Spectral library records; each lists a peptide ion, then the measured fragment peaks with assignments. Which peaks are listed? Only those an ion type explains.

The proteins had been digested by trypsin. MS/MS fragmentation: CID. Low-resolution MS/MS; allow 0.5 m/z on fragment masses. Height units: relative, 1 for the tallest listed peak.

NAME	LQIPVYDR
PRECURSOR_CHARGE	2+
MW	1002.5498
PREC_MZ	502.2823
(225.13 0.04) = b(2)-NH3
(242.18 0.26) = b(2)
(355.13 0.32) = b(3)
(381.70 0.04) = y(6)^2
(492.94 0.09) = p-H2O^2
(649.36 1.00) = y(5)
(650.26 0.04) = y(5) isotope
(762.43 0.50) = y(6)
(763.44 0.02) = y(6) isotope
END
Conf.: 0.99

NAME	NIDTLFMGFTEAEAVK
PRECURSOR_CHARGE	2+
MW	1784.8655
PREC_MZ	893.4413
(426.21 0.03) = b(4)-H2O
(444.18 0.04) = b(4)
(446.27 0.05) = y(4)
(517.40 0.05) = y(5)
(529.42 0.04) = a(5)
(539.34 0.13) = b(5)-H2O
(557.25 0.05) = b(5)
(646.41 0.10) = y(6)
(687.39 0.06) = b(6)-NH3
(704.39 0.23) = b(6)
(747.43 0.24) = y(7)
(817.56 0.11) = b(7)-H2O
(818.40 0.18) = b(7)-NH3
(835.46 0.23) = b(7)
(875.53 0.22) = b(8)-NH3
(933.43 0.05) = y(9)-H2O
(951.49 1.00) = y(9)
(952.55 0.10) = y(9) isotope
(1021.49 0.04) = b(9)-H2O
(1022.55 0.04) = b(9)-NH3
(1039.42 0.14) = b(9)
(1082.53 0.56) = y(10)
(1083.56 0.06) = y(10) isotope
(1140.48 0.07) = b(10)
(1229.63 0.88) = y(11)
(1230.61 0.13) = y(11) isotope
(1269.65 0.03) = b(11)
(1340.63 0.05) = b(12)
(1342.77 0.14) = y(12)
(1443.82 0.10) = y(13)
(1469.68 0.10) = b(13)
(1470.79 0.04) = b(13) isotope
(1558.85 0.11) = y(14)
(1559.90 0.03) = y(14) isotope
(1621.77 0.05) = b(15)-H2O
(1639.81 0.18) = b(15)
(1640.89 0.05) = b(15) isotope
END
Conf.: 0.99